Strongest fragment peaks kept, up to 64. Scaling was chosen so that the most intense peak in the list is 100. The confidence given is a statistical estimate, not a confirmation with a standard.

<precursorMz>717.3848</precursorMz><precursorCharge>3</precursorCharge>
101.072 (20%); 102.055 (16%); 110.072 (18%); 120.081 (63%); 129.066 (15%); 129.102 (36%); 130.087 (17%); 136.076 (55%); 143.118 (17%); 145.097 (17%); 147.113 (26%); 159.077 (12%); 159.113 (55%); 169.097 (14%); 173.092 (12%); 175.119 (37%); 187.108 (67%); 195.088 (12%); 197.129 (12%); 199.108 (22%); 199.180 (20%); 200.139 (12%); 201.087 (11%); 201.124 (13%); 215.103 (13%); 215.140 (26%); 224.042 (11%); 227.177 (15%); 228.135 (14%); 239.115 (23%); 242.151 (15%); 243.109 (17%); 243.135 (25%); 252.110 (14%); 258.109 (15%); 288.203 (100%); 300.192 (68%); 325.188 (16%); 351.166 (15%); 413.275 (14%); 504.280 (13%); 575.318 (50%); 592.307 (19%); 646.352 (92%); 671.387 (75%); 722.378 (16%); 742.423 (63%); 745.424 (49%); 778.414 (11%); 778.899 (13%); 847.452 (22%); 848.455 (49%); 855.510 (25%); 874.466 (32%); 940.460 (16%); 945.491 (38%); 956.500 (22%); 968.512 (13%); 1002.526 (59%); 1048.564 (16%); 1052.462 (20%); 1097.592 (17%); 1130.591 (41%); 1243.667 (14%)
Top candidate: NHLLDM[Oxidation]SLLNQLAPNALTR (90%)
Formula: C92H156N28O29S | Monoisotopic mass: 2149.1314 Da | Matched intensity: 15% | Backbone bonds with an ion: 6 of 18 | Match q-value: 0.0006 | Source protein: 7-cyano-7-deazaguanine synthase (queC, O31675) | Residues: 59-77 | Organism: Bacillus subtilis | Measured neutral mass: 2149.133 Da | Residues the ladder does not order: N1-H2, L3-L8, L9-Q11, P14-T18
Identified fragments: {"101.072": "imm Q", "110.072": "imm H", "175.119": "y1", "252.110": "b2", "671.387": "y6", "742.423": "y7", "855.510": "y8", "940.460": "b8"}

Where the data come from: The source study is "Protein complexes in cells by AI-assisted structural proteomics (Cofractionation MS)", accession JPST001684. The sample originates from Bacillus subtilis subsp. subtilis str. 168. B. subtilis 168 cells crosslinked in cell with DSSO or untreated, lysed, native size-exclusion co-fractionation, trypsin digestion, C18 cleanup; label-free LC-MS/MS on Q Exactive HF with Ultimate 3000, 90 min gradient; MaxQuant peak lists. Experimental condition: strain: 168. Proteins were proteolysed with trypsin.